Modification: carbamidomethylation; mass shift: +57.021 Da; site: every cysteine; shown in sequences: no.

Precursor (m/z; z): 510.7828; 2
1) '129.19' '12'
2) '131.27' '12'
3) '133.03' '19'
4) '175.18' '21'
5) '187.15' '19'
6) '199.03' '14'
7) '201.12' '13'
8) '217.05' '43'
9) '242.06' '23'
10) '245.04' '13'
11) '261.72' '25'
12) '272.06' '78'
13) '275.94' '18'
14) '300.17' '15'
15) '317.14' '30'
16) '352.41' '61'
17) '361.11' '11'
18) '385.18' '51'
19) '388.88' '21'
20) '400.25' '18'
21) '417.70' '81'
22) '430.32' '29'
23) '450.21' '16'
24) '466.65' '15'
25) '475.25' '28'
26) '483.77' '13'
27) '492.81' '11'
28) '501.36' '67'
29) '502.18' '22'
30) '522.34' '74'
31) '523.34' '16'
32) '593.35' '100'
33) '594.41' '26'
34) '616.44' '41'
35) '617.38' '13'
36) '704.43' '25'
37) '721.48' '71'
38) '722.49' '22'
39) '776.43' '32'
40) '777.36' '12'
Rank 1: ADIQAHLPR, 0.99
PTMs: none; Chemical formula: C44H73N15O13; Bond coverage: 7 of 8; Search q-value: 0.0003; Neutral mass: 1019.551 Da
Annotated peaks:
175.18 → y1+
187.15 → b2+
261.72 → y4++
272.06 → y2+ or a3+
300.17 → b3+
385.18 → y3+
400.25 → a4+
417.70 → y7++
475.25 → y8++
522.34 → y4+
523.34 → y4+ isotope
593.35 → y5+
594.41 → y5+ isotope
704.43 → y6-NH3+
721.48 → y6+
722.49 → y6+ isotope

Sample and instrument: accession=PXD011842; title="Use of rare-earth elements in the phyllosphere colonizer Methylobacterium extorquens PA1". Species sampled: Methylorubrum extorquens PA1. Experimental condition: strain: PA1; material: bacterial cells. The proteins were cleaved with trypsin. These are HCD spectra acquired on Orbitrap Fusion. Fragment masses are of low resolution, good to about 0.5 m/z.